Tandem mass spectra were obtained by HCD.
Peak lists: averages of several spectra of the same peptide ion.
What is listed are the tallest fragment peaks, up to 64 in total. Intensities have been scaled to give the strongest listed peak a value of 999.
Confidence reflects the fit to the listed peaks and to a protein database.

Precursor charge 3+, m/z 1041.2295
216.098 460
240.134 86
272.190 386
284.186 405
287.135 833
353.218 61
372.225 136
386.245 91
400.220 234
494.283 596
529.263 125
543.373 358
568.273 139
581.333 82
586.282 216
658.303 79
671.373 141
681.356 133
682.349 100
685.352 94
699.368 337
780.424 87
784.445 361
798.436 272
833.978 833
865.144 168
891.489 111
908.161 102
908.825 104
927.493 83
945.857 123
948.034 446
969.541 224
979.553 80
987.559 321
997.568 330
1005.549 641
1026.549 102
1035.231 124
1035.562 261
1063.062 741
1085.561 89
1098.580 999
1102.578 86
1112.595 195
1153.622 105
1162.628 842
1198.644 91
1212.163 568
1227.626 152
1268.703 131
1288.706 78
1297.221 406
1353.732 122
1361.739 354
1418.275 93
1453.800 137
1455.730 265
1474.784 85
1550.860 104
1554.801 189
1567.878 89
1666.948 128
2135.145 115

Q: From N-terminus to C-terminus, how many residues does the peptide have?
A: Residue count: 29.

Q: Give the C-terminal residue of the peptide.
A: Arginine, symbol R.

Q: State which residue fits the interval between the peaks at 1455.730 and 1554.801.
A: Observed difference: 99.071. Matching residue: valine (V). Residue mass: 99.068.

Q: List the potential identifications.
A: SQAIEGLVKAN(deam)DIDVPAALIDSEIDVLRR - secure, 99%

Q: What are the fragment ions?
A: 216.10 = b2, 240.13 = int. PAA, 272.19 = y4^2, 287.14 = b3, 353.22 = int. PAAL, 372.23 = a4, 386.25 = y6^2, 400.22 = b4, 494.28 = y8^2, 529.26 = b5, 543.37 = y4, 568.27 = b6-H2O, 581.33 = int. PAALID, 586.28 = b6, 671.37 = a7, 681.36 = b7-H2O, 682.35 = b7-H2O iso1, 699.37 = b7, 780.42 = b8-H2O, 784.45 = y14^2, 798.44 = b8, 833.98 = y15^2, 891.49 = y16^2, 945.86 = y26^3, 948.03 = y17^2, 969.54 = y8-H2O, 979.55 = b10-H2O, 987.56 = y8, 997.57 = b10, 1005.55 = y18^2, 1035.23 = precursor-H2O^3, 1035.56 = precursor-NH3^3, 1063.06 = y19^2, 1085.56 = y9-NH3, 1098.58 = y20^2, 1102.58 = y9, 1112.60 = b11, 1153.62 = y21-H2O^2, 1162.63 = y21^2, 1198.64 = y10-NH3, 1212.16 = y22^2, 1227.63 = b12, 1268.70 = y23^2, 1288.71 = y24-NH3^2, 1297.22 = y24^2, 1361.74 = y25^2, 1418.28 = y26^2, 1453.80 = y27^2, 1455.73 = b14, 1550.86 = y14-NH3, 1554.80 = b15, 1567.88 = y14, 1666.95 = y15